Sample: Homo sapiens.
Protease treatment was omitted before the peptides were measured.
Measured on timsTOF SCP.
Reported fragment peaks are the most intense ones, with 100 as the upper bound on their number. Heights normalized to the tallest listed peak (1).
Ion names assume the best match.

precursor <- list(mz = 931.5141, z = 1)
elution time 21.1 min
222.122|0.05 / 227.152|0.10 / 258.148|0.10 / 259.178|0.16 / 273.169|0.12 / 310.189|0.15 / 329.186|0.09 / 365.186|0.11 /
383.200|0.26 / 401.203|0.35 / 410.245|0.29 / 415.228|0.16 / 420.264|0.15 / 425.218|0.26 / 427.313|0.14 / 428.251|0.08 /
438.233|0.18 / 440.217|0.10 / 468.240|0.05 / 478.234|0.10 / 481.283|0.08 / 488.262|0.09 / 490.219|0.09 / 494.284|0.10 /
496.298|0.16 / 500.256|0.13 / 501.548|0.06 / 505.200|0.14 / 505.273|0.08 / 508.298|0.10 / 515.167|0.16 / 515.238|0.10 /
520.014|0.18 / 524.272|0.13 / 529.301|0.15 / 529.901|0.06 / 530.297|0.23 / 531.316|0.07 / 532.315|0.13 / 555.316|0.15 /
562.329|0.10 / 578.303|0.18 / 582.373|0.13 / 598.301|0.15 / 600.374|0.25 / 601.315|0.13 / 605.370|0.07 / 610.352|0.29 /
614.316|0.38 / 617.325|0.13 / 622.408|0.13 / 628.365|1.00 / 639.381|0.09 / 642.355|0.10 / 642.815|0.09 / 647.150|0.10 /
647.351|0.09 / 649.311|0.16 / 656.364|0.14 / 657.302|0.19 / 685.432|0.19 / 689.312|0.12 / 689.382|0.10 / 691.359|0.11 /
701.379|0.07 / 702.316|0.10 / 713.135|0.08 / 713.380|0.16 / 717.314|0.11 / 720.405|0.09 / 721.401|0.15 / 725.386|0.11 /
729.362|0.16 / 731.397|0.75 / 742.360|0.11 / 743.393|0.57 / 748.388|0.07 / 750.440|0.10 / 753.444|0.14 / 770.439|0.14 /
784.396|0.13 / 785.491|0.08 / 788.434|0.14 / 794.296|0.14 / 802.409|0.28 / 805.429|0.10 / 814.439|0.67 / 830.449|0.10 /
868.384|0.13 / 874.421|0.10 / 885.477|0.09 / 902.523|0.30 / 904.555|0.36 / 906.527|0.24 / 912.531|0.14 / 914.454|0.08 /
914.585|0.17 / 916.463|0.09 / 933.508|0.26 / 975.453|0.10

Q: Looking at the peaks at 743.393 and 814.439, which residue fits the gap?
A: They sit 71.046 apart, and that matches alanine (A) (residue mass 71.037).

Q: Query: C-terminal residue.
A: Valine [V].

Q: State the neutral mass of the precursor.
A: The m/z less the proton mass (1.00728), all multiplied by 1, is 930.507 Da.

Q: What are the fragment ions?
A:
| m/z | ion |
|---|---|
| 531.316 | y5 |
| 731.397 | y7 |
| 830.449 | y8 |
| 401.203 | b4 |
| 529.301 | b5 |
| 628.365 | b6 |
| 743.393 | b7 |
| 814.439 | b8 |
| 642.355 | y6-H2O |
| 713.380 | y7-H2O |
| 383.200 | b4-H2O |
| 610.352 | b6-H2O |
| 725.386 | b7-H2O |
| 600.374 | a6 |
| 329.186 | internal-AEK |
| 428.251 | internal-VAEK |

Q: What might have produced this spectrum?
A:
* TVAEKVDAV - firm

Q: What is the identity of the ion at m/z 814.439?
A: The peak at m/z 814.439 comes from b8, that is, the first 8 residues (TVAEKVDA), charge 1+.

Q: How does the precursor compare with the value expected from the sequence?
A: Since the calculated m/z is 931.5095, the error works out to +5.0 ppm.

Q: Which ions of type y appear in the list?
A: y5, y7 and y8.